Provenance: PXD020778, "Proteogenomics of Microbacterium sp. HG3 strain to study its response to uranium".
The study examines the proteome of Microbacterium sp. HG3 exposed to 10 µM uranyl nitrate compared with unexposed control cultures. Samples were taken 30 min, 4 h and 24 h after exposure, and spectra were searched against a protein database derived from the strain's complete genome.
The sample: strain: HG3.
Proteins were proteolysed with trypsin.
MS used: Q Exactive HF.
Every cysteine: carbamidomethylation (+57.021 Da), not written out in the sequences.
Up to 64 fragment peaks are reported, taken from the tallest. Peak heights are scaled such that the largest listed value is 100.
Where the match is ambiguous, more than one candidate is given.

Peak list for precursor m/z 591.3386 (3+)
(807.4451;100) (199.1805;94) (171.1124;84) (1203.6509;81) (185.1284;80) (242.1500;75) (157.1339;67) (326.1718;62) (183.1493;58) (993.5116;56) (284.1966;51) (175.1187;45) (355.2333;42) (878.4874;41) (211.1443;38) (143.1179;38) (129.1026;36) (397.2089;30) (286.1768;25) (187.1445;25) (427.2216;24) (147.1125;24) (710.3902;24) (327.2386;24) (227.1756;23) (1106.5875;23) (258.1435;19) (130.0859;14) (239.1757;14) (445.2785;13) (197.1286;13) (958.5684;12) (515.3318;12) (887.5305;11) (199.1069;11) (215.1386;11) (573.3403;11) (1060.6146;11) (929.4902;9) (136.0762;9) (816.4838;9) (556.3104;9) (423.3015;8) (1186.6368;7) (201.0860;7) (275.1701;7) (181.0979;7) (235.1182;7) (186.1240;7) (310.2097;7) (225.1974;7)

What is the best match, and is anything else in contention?
LGIALTPLDAPHQGLQK - near certain, 99%

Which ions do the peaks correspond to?
* 129.10 = y1-H2O
* 130.09 = y1-NH3
* 143.12 = a2
* 147.11 = y1
* 157.13 = internal IA-CO
* 171.11 = b2
* 181.10 = internal TP-H2O
* 183.15 = internal PL-CO
* 185.13 = internal IA
* 187.14 = internal LT-CO
* 197.13 = internal LT-H2O
* 199.11 = internal TP
* 211.14 = internal PL
* 215.14 = internal LT
* 235.12 = internal PH
* 242.15 = internal LQ
* 258.14 = y2-NH3
* 275.17 = y2
* 284.20 = b3
* 286.18 = internal ALT
* 326.17 = internal PLD
* 327.24 = a4
* 355.23 = b4
* 397.21 = internal PLDA
* 445.28 = y4
* 556.31 = y5-NH3
* 573.34 = y5
* 710.39 = y6
* 807.45 = y7
* 878.49 = y8
* 993.51 = y9
* 1106.59 = y10
* 1186.64 = y11-NH3
* 1203.65 = y11

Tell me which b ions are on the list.
b2, b3 and b4.